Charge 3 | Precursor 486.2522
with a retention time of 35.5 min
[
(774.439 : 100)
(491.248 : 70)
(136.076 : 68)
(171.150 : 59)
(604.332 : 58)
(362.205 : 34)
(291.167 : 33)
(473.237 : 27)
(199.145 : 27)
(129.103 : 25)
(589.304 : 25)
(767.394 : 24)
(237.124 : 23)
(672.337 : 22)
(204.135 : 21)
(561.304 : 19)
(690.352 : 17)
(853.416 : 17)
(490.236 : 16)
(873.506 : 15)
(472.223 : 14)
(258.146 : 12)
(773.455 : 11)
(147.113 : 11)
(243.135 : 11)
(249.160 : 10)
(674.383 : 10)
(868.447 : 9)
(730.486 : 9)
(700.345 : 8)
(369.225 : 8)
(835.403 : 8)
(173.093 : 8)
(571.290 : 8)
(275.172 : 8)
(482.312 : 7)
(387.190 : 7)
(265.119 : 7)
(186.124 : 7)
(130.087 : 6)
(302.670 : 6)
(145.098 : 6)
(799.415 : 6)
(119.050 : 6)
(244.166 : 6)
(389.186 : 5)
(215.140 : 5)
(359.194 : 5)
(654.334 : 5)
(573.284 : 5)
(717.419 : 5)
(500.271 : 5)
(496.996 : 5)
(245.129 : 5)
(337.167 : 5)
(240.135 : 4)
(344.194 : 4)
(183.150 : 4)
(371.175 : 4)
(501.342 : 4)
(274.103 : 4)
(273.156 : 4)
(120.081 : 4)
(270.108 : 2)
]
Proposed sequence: KEMTVTYIEASGK
Probability correct: 99%
Runners-up: -
Error: +4.7 ppm
Explained intensity: 62%
Neutral mass: 1455.735 Da
Matched peaks:
- 147.113: y1
- 204.135: y2
- 291.167: y3
- 362.205: y4
- 491.248: y5
- 604.332: y6
- 302.670: y6^2
- 767.394: y7
- 868.447: y8
- 258.146: b2
- 389.186: b3
- 490.236: b4
- 589.304: b5
- 690.352: b6
- 853.416: b7
- 129.103: y1-H2O
- 130.087: y1-NH3
- 186.124: y2-H2O
- 273.156: y3-H2O
- 344.194: y4-H2O
- 173.093: y4-NH3^2
- 473.237: y5-H2O
- 237.124: y5-H2O^2
- 240.135: b2-H2O
- 371.175: b3-H2O
- 472.223: b4-H2O
- 571.290: b5-H2O
- 672.337: b6-H2O
- 337.167: b6-NH3^2
- 835.403: b7-H2O
- 215.140: int. IE-CO
- 243.135: int. IE
- 265.119: int. TY
- 136.076: imm(Y)

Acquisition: The sample was taken from Homo sapiens. Fragmentation = HCD.